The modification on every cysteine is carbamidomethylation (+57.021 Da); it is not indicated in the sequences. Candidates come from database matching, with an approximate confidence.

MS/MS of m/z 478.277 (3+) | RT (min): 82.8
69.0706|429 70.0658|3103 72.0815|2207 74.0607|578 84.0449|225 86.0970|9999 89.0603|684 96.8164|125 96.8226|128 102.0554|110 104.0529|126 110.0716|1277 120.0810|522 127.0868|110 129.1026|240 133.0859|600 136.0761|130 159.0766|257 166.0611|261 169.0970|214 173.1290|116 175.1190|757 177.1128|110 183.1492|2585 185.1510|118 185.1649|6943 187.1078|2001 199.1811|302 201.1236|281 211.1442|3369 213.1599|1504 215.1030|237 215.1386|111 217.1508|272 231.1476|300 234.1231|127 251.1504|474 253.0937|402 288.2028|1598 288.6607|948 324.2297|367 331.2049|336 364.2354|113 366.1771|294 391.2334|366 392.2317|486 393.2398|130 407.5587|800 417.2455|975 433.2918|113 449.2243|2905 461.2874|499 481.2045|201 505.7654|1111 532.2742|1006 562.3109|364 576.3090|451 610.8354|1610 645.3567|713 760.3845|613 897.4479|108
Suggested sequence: IVPLIHDIDELR - secure
Monoisotopic mass: 1431.8086 Da | Bond coverage: 10 of 11 | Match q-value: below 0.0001 | Protein: Beta-1,6-galactofuranosyltransferase WbbI (wbbI, P37749) | Position in protein: 91-102 | Organism: Escherichia coli
Assigned peaks: 86.0970 is imm(L/I), 185.1649 is a2, 211.1442 is PL internal, 70.0658 is imm(P), 449.2243 is y7²⁺, 183.1492 is PL-CO internal, 72.0815 is imm(V), 610.8354 is y10²⁺, 288.2028 is y2, 213.1599 is b2, 110.0716 is imm(H), 505.7654 is y8²⁺, 532.2742 is y4, 417.2455 is y3, 407.5587 is y10³⁺, 175.1190 is y1, 645.3567 is y5, 760.3845 is y6, 461.2874 is PLIH internal, 251.1504 is IH internal, 253.0937 is HD internal, 324.2297 is PLI internal, 562.3109 is y9²⁺, 366.1771 is IHD internal, 84.0449 is imm(E-H2O), 481.2045 is HDID internal, 364.2354 is LIH internal, 102.0554 is imm(E), 897.4479 is y7

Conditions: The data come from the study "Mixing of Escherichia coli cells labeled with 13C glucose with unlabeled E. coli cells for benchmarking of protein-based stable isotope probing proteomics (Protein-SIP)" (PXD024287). The sample is from Escherichia coli. Sample conditions: strain: K-12; material: cell pellet; medium: M9 minimal medium with glucose. Enzymatic digestion was performed using trypsin. How were the spectra acquired? On Q Exactive Plus, using HCD.